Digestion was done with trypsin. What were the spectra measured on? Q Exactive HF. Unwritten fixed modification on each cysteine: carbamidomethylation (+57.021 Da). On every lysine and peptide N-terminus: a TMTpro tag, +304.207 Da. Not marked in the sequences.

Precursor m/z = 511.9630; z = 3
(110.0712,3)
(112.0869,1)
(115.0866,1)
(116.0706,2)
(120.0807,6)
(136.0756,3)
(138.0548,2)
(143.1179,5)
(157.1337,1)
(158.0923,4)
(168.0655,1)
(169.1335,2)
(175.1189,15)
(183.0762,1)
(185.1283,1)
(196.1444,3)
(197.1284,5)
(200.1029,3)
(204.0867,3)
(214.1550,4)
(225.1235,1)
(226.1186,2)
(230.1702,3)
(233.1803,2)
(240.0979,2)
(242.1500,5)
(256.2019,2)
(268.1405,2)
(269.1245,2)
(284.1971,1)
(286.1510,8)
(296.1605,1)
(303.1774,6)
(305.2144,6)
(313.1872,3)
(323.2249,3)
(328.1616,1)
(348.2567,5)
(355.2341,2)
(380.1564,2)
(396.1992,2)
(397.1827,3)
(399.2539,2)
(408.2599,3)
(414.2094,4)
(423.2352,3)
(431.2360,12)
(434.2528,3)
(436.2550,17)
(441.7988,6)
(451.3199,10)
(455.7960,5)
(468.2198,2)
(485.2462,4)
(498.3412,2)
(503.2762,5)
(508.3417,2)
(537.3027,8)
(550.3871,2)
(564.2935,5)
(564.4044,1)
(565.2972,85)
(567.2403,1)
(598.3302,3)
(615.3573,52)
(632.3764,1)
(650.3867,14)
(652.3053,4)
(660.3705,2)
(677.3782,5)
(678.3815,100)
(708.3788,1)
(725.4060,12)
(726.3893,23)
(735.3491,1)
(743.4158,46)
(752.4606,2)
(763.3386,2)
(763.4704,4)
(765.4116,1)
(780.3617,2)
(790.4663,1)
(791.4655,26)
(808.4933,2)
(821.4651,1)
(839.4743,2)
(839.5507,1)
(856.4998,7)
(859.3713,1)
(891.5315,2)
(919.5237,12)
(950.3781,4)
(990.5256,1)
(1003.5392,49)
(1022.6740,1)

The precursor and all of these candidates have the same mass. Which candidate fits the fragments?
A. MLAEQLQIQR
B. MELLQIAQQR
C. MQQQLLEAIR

Answer: B
Matched b and y ions: 3 for A, 11 for B and 2 for C.

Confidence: secure, 99%
Peak assignments: Imm-R-NH3 = 112.0869, internal IA-CO = 157.1337, y1-NH3 = 158.0923, y1 = 175.1189, internal IA = 185.1283, internal AQ = 200.1029, internal LQ-CO = 214.1550, internal LQ = 242.1500, y2-NH3 = 286.1510, y2 = 303.1774, tag ion = 305.2144, internal QIA = 313.1872, internal AQQ = 328.1616, internal LLQ = 355.2341, a1 = 408.2599, y3-NH3 = 414.2094, y3 = 431.2360, b1 = 436.2550, y4-NH3 = 485.2462, a2 = 537.3027, b2 = 565.2972, y5-NH3 = 598.3302, y5 = 615.3573, a3 = 650.3867, b3-H2O = 660.3705, b3 = 678.3815, y6-NH3 = 726.3893, y6 = 743.4158, a4 = 763.4704, b4 = 791.4655, y7-NH3 = 839.4743, y7 = 856.4998, a5 = 891.5315, b5 = 919.5237